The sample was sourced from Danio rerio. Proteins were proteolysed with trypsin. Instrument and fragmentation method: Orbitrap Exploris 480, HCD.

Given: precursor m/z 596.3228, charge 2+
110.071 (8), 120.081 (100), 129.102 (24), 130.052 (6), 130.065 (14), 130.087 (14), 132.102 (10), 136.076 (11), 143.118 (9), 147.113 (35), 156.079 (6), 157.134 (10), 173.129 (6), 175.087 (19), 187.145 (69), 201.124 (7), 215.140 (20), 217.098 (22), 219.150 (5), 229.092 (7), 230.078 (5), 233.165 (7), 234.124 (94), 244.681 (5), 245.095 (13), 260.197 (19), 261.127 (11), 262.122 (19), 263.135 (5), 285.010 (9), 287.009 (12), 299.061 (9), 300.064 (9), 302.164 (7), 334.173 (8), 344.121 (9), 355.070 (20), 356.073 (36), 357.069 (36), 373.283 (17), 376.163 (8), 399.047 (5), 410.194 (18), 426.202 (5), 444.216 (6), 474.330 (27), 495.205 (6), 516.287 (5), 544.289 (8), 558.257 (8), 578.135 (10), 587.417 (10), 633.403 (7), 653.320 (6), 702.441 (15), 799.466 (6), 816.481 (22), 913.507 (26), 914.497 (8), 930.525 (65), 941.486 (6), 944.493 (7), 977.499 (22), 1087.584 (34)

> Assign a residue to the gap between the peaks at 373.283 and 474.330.
They sit 101.047 apart, and that matches threonine (T) (residue mass 101.048).

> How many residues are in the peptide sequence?
It contains 10 residues.

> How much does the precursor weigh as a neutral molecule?
1190.631 Da = 2 × (m/z − 1.00728).

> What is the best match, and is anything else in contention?
NFNNDITLLK [99%]

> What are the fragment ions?
ion	m/z
y1	147.113
y2	260.197
y3	373.283
y4	474.330
y5	587.417
y6	702.441
y7	816.481
y8	930.525
b2	262.122
b3	376.163
y1-H2O	129.102
y1-NH3	130.087
y7-NH3	799.466
y8-NH3	913.507
b2-NH3	245.095
a2	234.124
internal IT-CO	187.145
internal IT	215.140
internal NN	229.092
internal ND	230.078
internal NND	344.121
imm(F)	120.081

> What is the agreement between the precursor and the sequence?
That is an error of +1.3 ppm, since the calculated m/z is 596.3220.

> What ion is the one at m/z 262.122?
mz=262.122; ion=b2; description=the first 2 residues (NF), charge 1+

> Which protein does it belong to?
chymotrypsin (ctrl, Q66HW9), residues 115 to 124.

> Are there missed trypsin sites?
Zero missed sites.